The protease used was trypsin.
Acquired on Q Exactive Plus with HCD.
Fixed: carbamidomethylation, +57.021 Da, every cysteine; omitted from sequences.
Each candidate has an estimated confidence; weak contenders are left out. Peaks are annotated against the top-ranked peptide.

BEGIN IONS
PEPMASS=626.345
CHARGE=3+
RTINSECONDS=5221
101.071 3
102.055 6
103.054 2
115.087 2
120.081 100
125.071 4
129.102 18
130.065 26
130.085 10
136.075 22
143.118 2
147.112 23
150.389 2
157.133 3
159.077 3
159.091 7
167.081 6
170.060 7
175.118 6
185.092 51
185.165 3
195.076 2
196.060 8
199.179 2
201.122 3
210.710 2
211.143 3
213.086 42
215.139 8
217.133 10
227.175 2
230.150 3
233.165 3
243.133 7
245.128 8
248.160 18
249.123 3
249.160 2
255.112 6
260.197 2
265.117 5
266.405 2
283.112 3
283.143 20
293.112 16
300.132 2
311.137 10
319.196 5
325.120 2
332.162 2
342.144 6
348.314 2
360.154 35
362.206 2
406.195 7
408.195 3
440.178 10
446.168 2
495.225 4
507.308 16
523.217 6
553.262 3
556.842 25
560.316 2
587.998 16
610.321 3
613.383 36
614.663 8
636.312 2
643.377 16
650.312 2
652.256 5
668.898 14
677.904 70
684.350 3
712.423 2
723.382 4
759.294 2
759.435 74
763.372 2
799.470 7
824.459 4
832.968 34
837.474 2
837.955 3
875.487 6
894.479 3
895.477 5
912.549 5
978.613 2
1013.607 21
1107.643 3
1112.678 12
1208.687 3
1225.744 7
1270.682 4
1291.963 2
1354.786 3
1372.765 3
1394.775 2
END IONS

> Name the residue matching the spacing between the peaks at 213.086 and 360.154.
With a residue mass of 147.068, phenylalanine (F) matches the gap of 147.068.

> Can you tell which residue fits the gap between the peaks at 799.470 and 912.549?
Spacing 113.079 -> leucine or isoleucine (L/I), residue mass 113.084.

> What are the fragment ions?
147.112 (y1), 248.160 (y2), 319.196 (y3), 643.377 (y7), 799.470 (y8), 912.549 (y9), 1013.607 (y10), 507.308 (y10^2), 1112.678 (y11), 556.842 (y11^2), 1225.744 (y12), 613.383 (y12^2), 1354.786 (y13), 677.904 (y13^2), 759.435 (y14^2), 832.968 (y15^2), 587.998 (y16^3), 213.086 (b2), 360.154 (b3), 523.217 (b4), 652.256 (b5), 129.102 (y1-18), 130.085 (y1-17), 230.150 (y2-18), 668.898 (y13-18^2), 824.459 (y15-17^2), 195.076 (b2-18), 342.144 (b3-18), 185.092 (a2), 332.162 (a3), 495.225 (a4), 201.122 (internal-VT), 215.139 (internal-TL), 217.133 (internal-PF-28), 243.133 (internal-EL), 245.128 (internal-PF), 265.117 (internal-YE-28), 283.143 (internal-FY-28), 293.112 (internal-YE), 311.137 (internal-FY), 406.195 (internal-YEL), 440.178 (internal-FYE), 553.262 (internal-FYEL), 650.312 (internal-PFYEL), 102.055 (immonium E), 120.081 (immonium F), 136.075 (immonium Y)

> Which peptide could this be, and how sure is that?
DPFYELVTLRPGGIATK
Estimated probability: 99%
Next best: n/a